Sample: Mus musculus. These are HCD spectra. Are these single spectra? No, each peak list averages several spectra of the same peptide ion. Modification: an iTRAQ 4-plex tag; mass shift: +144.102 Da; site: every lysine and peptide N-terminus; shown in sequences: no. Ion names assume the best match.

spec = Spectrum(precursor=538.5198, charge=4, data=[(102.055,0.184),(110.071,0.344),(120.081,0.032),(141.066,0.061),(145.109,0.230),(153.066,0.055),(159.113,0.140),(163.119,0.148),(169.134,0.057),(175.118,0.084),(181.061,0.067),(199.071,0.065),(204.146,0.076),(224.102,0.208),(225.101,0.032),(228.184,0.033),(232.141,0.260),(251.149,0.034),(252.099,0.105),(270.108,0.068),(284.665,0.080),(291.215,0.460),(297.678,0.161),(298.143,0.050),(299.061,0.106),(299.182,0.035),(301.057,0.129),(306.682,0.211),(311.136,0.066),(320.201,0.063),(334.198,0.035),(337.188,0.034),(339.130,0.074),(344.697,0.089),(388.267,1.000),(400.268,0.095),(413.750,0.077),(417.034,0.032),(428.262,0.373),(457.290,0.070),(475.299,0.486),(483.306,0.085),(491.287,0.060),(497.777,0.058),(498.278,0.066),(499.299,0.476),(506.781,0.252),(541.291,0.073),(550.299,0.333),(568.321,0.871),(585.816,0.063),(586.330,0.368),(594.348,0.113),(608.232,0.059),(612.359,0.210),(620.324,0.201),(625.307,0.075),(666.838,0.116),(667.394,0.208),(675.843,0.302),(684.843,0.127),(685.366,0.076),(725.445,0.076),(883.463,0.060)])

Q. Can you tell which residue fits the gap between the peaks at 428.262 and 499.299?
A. Observed difference: 71.037. Matching residue: alanine (A). Residue mass: 71.037.

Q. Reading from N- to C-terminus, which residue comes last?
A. K (lysine).

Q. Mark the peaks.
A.
* 388.27 = y2
* 568.32 = b5-H2O
* 475.30 = y3
* 499.30 = b4
* 291.22 = y1
* 428.26 = b3
* 586.33 = b5
* 110.07 = immonium H
* 550.30 = y9(2+)
* 232.14 = b1
* 506.78 = y8(2+)
* 145.11 = intact tag
* 306.68 = y4(2+)
* 612.36 = y4
* 667.39 = b6-H2O
* 620.32 = y11-H3PO4(2+)
* 102.06 = immonium E
* 297.68 = y4-H2O(2+)
* 684.84 = y12-H3PO4(2+)
* 594.35 = y4-H2O
* 400.27 = a3
* 413.75 = y6(2+)
* 204.15 = a1
* 725.45 = y5
* 541.29 = y9-H2O(2+)
* 457.29 = y3-H2O
* 498.28 = y8-H2O(2+) 13C
* 585.82 = y10(2+)
* 883.46 = b8-H3PO4
* 497.78 = y8-H2O(2+)
* 251.15 = int(LH)
* 225.10 = int(HS)

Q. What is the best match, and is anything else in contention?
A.
1) SPVASVES[Phospho]ASGETLHSPK (0.85)
2) SPVASVESAS[Phospho]GETLHSPK (0.10)
The fragments leave the site open.

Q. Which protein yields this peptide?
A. Alpha-2-HS-glycoprotein (Ahsg, P29699), residues 305 to 322.

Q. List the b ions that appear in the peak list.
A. b1, b3, b4 and b5.

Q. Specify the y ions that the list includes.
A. y1, y2, y3, y4, y5, y6, y8, y9 and y10.

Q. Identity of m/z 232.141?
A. m/z 232.141 is assigned as b1, that is, the first residue (S), charge 1+.